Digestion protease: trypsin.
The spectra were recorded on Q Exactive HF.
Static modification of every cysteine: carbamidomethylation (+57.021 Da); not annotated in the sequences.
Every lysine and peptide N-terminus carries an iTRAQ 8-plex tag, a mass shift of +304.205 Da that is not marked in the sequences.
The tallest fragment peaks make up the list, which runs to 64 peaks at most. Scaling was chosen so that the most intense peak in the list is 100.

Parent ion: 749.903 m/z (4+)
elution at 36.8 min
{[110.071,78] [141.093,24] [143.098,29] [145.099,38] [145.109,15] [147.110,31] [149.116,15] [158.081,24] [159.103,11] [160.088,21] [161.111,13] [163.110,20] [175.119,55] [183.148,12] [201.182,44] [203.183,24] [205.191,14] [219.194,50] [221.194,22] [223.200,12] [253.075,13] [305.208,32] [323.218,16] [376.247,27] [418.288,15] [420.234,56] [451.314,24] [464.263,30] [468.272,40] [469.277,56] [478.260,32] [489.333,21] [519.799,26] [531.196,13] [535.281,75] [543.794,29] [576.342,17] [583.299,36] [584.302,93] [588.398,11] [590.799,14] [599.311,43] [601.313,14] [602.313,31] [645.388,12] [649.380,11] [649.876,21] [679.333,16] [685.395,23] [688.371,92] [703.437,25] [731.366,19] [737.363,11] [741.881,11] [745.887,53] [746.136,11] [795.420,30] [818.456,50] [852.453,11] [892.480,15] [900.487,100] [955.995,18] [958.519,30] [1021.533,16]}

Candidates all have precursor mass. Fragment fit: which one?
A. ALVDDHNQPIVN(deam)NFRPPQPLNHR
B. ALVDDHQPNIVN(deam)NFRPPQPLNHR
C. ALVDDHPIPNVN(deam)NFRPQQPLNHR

A: ALVDDHNQPIVN(deam)NFRPPQPLNHR. Matching the b and y ions to the spectrum gives 15 for A, 12 for B and 9 for C.

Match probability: 95%
Peak annotations:
H immonium 110.071
y(1) 175.119
b(1) 376.247
b(6)^2+ 478.260
b(2) 489.333
b(7)^2+ 535.281
b(3) 588.398
b(8)-NH3^2+ 590.799
b(8)^2+ 599.311
y(11)^2+ 688.371
b(4) 703.437
y(12)-NH3^2+ 737.363
y(12)^2+ 745.887
y(13)^2+ 795.420
b(5) 818.456
y(15)^2+ 900.487
y(16)-NH3^2+ 955.995
y(8) 958.519
y(17)^2+ 1021.533